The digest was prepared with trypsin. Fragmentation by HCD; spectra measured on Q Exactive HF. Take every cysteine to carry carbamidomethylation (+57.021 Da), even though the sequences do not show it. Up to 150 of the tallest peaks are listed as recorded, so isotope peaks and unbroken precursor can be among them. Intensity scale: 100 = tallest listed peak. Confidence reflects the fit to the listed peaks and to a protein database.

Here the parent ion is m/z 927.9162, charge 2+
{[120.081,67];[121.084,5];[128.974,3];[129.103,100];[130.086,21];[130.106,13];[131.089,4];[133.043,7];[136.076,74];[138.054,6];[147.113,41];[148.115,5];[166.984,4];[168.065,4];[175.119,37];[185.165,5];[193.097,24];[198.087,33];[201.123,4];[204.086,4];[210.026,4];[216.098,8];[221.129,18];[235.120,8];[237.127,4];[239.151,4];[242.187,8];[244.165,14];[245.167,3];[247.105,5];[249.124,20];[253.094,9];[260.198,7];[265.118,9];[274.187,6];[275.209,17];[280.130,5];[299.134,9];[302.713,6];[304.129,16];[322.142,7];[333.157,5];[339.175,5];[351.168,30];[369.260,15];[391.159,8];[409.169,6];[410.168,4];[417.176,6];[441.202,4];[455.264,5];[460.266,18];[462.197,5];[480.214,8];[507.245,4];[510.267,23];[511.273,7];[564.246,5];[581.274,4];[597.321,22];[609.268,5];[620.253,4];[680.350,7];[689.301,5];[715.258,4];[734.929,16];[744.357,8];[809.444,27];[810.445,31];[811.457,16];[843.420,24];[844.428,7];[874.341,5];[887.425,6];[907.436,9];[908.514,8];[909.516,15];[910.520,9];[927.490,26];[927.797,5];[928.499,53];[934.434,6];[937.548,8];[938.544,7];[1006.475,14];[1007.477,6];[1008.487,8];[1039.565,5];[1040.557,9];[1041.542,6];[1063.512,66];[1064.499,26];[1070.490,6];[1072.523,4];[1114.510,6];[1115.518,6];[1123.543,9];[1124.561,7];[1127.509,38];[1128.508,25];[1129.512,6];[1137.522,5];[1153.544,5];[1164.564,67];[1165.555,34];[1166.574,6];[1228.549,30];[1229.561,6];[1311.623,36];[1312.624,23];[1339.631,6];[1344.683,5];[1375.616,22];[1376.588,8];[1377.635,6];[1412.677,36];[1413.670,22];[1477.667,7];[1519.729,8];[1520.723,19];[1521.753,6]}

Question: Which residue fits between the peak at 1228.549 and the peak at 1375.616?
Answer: Gap: 147.067 | Match: phenylalanine (F) | Residue mass: 147.068

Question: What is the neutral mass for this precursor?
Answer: That works out to 1853.818 Da: (m/z − 1.00728) × 2.

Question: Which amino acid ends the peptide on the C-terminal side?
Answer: Residue: arginine (R).

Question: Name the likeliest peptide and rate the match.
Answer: ASGYTFTGYYM(ox)HWVR
ID confidence: 99%

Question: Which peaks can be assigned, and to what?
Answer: F immonium 120.081 | F immonium isotope 121.084 | Y immonium 136.076 | y1 175.119 | b3-18 198.087 | b3 216.098 | y2 274.187 | internal GYT-18 304.129 | internal GYT 322.142 | internal SGYT 409.169 | y3 460.266 | b5-18 462.197 | b5 480.214 | y4 597.321 | b6-18 609.268 | y5 744.357 | y6-64 843.420 | y6-64 isotope 844.428 | y6 907.436 | y8-64 1063.512 | y7 1070.490 | y8 1127.509 | y8 isotope 1128.508 | y8 2nd isotope 1129.512 | y9-64 1164.564 | y9 1228.549 | y9 isotope 1229.561 | y10-64 1311.623 | y10-64 isotope 1312.624 | y10 1375.616 | y11-64 1412.677 | y11-64 isotope 1413.670

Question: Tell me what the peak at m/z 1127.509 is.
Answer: The signal at m/z 1127.509 corresponds to y8, namely the last 8 residues (GYYMHWVR), charge 1+.

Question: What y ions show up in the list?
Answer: y1, y2, y3, y4, y5, y6, y7, y8, y9 and y10.

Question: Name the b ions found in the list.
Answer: b3 and b5.